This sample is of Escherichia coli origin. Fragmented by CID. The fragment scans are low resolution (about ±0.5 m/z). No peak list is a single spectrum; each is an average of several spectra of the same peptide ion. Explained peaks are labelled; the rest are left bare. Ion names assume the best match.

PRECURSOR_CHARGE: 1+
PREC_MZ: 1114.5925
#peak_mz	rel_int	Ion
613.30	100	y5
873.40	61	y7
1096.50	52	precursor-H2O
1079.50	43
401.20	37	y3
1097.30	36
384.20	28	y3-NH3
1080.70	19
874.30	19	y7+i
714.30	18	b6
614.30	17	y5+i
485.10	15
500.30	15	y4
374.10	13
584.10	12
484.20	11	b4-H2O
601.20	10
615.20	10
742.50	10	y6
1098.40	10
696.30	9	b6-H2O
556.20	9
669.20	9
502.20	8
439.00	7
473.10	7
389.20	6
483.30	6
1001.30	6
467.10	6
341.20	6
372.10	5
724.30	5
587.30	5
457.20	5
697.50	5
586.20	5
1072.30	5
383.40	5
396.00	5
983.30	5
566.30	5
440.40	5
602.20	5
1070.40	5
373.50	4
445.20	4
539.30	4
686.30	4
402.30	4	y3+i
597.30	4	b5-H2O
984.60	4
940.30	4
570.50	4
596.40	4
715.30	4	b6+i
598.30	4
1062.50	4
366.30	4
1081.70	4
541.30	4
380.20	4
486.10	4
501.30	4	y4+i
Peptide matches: {"LQMELVPER": "99%"}
PTMs: none; Chemical formula: C48H83N13O15S; Monoisotopic mass: 1113.5852 Da; Explained intensity: 52%; Source protein: DNA-directed RNA polymerase subunit beta (rpoB, P0A8V2)